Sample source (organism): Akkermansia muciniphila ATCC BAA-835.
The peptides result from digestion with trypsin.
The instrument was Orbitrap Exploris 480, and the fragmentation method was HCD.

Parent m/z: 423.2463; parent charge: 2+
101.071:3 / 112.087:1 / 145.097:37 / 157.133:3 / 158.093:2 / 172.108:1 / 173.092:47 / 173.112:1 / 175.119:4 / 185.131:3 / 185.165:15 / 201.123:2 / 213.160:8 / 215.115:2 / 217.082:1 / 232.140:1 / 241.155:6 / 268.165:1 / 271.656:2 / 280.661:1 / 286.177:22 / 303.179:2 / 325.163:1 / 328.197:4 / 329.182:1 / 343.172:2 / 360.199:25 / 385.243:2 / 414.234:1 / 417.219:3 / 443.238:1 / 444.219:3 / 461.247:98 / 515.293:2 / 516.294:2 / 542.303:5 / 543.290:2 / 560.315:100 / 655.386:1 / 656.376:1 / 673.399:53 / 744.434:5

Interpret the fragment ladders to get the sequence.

At charge 2+, a precursor m/z of 423.2463 gives a neutral mass of 844.478 Da.

Stepping through the y ions from the C-terminus, beginning from water plus a proton (19.018):
y1 175.119: +156.101 = R
y2 232.140: +57.021 = G
y3 303.179: +71.039 = A
y4 360.199: +57.020 = G
y5 461.247: +101.048 = T
y6 560.315: +99.068 = V
y7 673.399: +113.084 = L/I
y8 744.434: +71.035 = A
Whole peptide (MH+) minus the last y ion: 101.05 = T

Reading the b ions from the N-terminus, with a proton (1.007) as the start:
b2 173.092: +172.085 = a gap, perhaps A + T
b3 286.177: +113.085 = L/I
b4 385.243: +99.066 = V

With a calculated mass of 844.477 Da, TAIVTGAGR is the matched peptide. The mass differences alone cannot distinguish L from I.

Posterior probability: 99%
Fragment matches:
  175.119 y1
  232.140 y2
  303.179 y3
  360.199 y4
  461.247 y5
  560.315 y6
  280.661 y6++
  673.399 y7
  744.434 y8
  173.092 b2
  286.177 b3
  385.243 b4
  158.093 y1-NH3
  215.115 y2-NH3
  343.172 y4-NH3
  443.238 y5-H2O
  444.219 y5-NH3
  542.303 y6-H2O
  543.290 y6-NH3
  271.656 y6-H2O++
  655.386 y7-H2O
  656.376 y7-NH3
  328.197 y7-H2O++
  268.165 b3-H2O
  145.097 a2
  185.165 internal IV-CO
  201.123 internal VT
  213.160 internal IV
  329.182 internal VTGA
  112.087 immonium R-NH3